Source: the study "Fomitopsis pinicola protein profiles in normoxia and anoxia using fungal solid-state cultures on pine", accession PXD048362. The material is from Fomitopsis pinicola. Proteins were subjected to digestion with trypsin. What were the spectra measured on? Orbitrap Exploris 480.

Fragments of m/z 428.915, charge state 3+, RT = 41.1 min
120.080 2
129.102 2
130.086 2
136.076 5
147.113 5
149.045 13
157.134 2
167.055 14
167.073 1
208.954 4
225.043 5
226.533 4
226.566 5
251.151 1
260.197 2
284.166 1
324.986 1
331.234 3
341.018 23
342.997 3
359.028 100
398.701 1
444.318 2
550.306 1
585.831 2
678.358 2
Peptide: LLHGEQYLAIK - probable, 90%
From protein: Ketoreductase domain-containing protein (FOMPIDRAFT_67625, S8G615)
Precursor neutral mass: 1283.723 Da
Stretches of unproven order: L1-Q6
Fragment annotation: immonium Y (136.076); y(1) (147.113); y(3) (331.234); y(1)-H2O (129.102); y(4) (444.318); y(2) (260.197); y(1)-NH3 (130.086); b(6) (678.358)